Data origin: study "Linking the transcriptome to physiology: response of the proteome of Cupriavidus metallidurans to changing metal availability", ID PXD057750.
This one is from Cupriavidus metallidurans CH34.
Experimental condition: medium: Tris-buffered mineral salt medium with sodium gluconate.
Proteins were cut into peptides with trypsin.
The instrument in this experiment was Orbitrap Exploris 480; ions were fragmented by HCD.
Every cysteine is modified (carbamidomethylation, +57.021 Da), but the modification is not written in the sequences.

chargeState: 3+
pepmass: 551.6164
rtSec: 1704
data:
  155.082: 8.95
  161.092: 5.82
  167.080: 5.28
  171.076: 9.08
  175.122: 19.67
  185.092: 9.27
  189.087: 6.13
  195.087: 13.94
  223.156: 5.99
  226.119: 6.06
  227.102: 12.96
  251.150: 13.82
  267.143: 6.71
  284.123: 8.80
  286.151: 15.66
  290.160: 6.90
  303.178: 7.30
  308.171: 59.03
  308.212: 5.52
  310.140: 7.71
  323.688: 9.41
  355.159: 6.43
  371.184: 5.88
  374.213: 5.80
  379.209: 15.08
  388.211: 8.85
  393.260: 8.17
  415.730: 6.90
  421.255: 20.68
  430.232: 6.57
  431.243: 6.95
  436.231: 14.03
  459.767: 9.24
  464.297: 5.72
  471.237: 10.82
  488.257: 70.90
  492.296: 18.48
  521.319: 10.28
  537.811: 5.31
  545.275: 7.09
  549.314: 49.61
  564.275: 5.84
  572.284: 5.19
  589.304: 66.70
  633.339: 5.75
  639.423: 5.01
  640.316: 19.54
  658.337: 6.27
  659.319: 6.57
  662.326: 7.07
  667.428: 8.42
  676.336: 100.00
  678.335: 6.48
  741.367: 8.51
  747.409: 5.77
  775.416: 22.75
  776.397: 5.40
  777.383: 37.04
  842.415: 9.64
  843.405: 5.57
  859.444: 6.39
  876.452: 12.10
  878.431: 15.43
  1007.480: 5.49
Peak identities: {"676.336": "y6", "488.257": "y4", "589.304": "y5", "308.171": "b3", "549.314": "b6", "777.383": "y7", "775.416": "b8", "421.255": "b4", "175.122": "y1", "492.296": "b5", "286.151": "y2-NH3", "878.431": "y8", "379.209": "b8-H2O^2+", "195.087": "int. GH", "251.150": "int. HI", "227.102": "int. PE", "876.452": "b9", "471.237": "y4-NH3", "521.319": "a6", "323.688": "b7^2+", "171.076": "int. TS-H2O", "155.082": "int. GP", "388.211": "b8^2+", "284.123": "int. GPE", "393.260": "a4", "303.178": "y2", "431.243": "y3", "290.160": "b3-H2O", "659.319": "y6-NH3", "355.159": "int. AGPE", "189.087": "int. TS", "226.119": "int. AGP", "223.156": "int. HI-CO", "161.092": "int. TS-CO", "464.297": "a5", "1007.480": "y9", "572.284": "y5-NH3"}
Sequence: IGHIAGPETTSTGQQR, 99%
Modified residues: none
Elemental formula: C68H113N23O25
Precursor mass error: -0.3 ppm
Share of listed intensity explained: 78%
Bond coverage: 13 of 15
Protein match: Transcriptional regulator, LacI-family (Rmet_1905, Q1LM42)
Organism: Cupriavidus metallidurans
Precursor neutral mass: 1651.827 Da
Order not shown by the fragments: I1-H3